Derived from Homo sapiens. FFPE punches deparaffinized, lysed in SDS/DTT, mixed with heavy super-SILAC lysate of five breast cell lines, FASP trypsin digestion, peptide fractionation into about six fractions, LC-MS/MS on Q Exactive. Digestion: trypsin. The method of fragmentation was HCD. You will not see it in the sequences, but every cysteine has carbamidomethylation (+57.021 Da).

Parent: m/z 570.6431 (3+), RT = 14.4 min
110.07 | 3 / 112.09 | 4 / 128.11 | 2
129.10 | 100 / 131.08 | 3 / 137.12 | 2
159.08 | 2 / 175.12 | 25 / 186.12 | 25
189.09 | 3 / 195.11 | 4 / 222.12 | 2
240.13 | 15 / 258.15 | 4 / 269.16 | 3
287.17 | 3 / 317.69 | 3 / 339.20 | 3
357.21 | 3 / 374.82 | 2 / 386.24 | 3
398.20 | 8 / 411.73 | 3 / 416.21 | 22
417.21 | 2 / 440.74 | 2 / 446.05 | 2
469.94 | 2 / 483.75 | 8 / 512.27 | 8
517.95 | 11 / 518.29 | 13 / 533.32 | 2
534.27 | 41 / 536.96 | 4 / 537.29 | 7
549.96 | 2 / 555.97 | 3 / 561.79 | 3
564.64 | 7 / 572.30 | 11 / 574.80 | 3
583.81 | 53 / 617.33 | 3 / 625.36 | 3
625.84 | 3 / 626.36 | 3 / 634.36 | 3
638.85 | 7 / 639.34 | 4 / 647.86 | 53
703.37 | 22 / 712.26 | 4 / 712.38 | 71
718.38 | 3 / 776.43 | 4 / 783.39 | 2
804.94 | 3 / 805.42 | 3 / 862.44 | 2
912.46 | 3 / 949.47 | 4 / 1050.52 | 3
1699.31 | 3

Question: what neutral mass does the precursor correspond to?
Result 1708.907 Da; calc: (m/z − 1.00728) × 3.

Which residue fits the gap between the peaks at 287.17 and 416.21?
With a residue mass of 129.04, glutamate (E) matches the gap of 129.04.

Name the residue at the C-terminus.
R, that is, arginine.

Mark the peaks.
175.12 -> y1 +R | 533.32 -> y4 +TTR | 317.69 -> y5^2+ +T | 411.73 -> y7^2+ +ST | 483.75 -> y9^2+ +SG | 534.27 -> y10^2+ +T | 583.81 -> y11^2+ +V | 647.86 -> y12^2+ +K | 712.38 -> y13^2+ +E | 776.43 -> y14^2+ +K | 517.95 -> y14^3+ | 804.94 -> y15^2+ +G | 536.96 -> y15^3+ | 159.08 -> b2 +TG | 287.17 -> b3 +K | 416.21 -> b4 +E | 617.33 -> y5-17 | 718.38 -> y6-17 | 805.42 -> y7-17 | 862.44 -> y8-17 | 949.47 -> y9-17 | 1050.52 -> y10-17 | 574.80 -> y11-18^2+ | 638.85 -> y12-18^2+ | 639.34 -> y12-17^2+ | 703.37 -> y13-18^2+ | 269.16 -> b3-18 | 398.20 -> b4-18 | 626.36 -> b6-17 | 131.08 -> a2 | 564.64 -> precursor-18^3+ | 186.12 -> internal-GK | 189.09 -> internal-TS | 240.13 -> internal-KE-18 | 258.15 -> internal-KE | 339.20 -> internal-EKV-18 | 357.21 -> internal-EKV | 386.24 -> internal-KEK | 112.09 -> imm R-17 | 518.29 -> y14^3+ iso1 | 537.29 -> y15^3+ iso1

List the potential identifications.
TGKEKVTSGSTTTTRR, probability 99%